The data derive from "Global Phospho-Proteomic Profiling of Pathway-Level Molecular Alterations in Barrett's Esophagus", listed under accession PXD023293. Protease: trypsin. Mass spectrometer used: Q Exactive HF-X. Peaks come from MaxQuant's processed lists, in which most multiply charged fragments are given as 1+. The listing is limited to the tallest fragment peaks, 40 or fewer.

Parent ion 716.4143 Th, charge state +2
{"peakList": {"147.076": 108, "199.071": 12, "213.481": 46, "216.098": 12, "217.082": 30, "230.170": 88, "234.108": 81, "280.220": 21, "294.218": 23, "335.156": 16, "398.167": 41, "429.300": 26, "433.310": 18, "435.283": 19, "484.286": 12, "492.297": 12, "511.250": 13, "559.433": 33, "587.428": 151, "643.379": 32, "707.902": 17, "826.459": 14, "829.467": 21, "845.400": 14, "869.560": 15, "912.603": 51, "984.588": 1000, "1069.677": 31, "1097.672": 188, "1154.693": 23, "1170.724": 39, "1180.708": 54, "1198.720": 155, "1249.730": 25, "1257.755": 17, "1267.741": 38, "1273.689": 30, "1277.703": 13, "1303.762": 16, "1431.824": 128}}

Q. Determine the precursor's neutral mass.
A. In daltons, 1430.814, from (m/z − 1.00728) × 2.

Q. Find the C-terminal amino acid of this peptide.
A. It is glutamine (Q).

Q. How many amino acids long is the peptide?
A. 9 amino acid residues.

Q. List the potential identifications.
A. [TMT6plex]-K[TMT6plex]PANDITSQ (confidence 99%)

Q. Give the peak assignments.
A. [(147.076, "y1"), (216.098, "y2-H2O"), (217.082, "y2-NH3"), (230.170, "tag ion"), (234.108, "y2"), (335.156, "y3"), (398.167, "internal PAND"), (435.283, "b4++"), (484.286, "b5-NH3++"), (511.250, "internal PANDI"), (559.433, "a1"), (587.428, "b1"), (643.379, "b8++"), (707.902, "precursor-NH3++"), (845.400, "y8"), (869.560, "b4"), (984.588, "b5"), (1069.677, "a6"), (1097.672, "b6"), (1170.724, "a7"), (1180.708, "b7-H2O"), (1198.720, "b7"), (1267.741, "b8-H2O"), (1431.824, "precursor")]

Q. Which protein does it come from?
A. SERPINE1 mRNA-binding protein 1 (SERBP1, Q8NC51), residues 346 to 354; it is shared, with other genes numbering 1.

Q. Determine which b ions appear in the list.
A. b1, b4, b5, b6, b7 and b8.